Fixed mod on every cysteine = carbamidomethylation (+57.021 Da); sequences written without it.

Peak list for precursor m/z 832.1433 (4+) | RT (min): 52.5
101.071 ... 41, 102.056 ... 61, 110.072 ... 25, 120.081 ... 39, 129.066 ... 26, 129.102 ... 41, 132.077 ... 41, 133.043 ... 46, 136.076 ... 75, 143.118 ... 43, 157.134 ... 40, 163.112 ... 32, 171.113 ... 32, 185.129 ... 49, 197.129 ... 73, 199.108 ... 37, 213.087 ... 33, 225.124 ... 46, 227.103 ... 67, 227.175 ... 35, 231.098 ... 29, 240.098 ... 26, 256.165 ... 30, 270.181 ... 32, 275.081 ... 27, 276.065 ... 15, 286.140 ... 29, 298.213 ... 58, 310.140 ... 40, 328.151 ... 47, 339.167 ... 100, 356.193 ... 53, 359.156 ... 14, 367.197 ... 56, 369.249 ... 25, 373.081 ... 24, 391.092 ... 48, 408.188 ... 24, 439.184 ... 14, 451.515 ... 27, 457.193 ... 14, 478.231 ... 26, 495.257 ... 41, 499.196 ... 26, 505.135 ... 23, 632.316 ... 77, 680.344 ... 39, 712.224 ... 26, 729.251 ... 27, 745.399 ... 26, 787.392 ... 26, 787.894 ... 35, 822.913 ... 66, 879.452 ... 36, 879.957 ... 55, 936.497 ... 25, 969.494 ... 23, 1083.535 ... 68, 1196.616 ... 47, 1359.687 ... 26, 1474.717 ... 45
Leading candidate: [Gln->pyro-Glu]-QLNCDDPETEQAALLAVDYINSHIHQGYK
Chance of being right: 0.99
Alternatives: none
Modified residues: cyclisation to pyroglutamate on the N-terminus
Calculated monoisotopic mass: 3324.5357 Da
Precursor mass error: +2.5 ppm
Backbone bonds with an ion: 16 of 28
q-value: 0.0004
Species: Equus caballus
Peak identities:
immonium Q	101.071
immonium E	102.056
immonium H	110.072
y1-H2O	129.102
immonium C(cam)	133.043
immonium Y	136.076
int. AV-CO	143.118
int. AL-CO	157.134
int. AV	171.113
int. AL	185.129
a2	197.129
int. PE-CO	199.108
int. DP	213.087
b2	225.124
int. PE	227.103
int. LL	227.175
int. ET	231.098
int. AAL	256.165
int. NC	275.081
int. CD	276.065
int. AVD	286.140
int. ALL	298.213
int. PET-H2O	310.140
int. PET	328.151
b3	339.167
int. TEQ	359.156
y3	367.197
int. AALL	369.249
int. CDD	391.092
int. PETE	457.193
y4-NH3	478.231
y4	495.257
b4	499.196
int. NCDD	505.135
y5	632.316
y11^2+	680.344
b6-NH3	712.224
b6	729.251
y6	745.399
y13^2+	787.392
y13^2+ M+1	787.894
y14^2+	822.913
y15^2+	879.452
y15^2+ M+1	879.957
y8	969.494
y9	1083.535
y10	1196.616
y11	1359.687
y12	1474.717

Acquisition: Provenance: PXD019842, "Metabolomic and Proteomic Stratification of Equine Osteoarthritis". Species: Equus caballus. Sample details: material: synovial fluid; extract: native (no depletion). For digestion, trypsin was used. Instrument of acquisition: Q Exactive.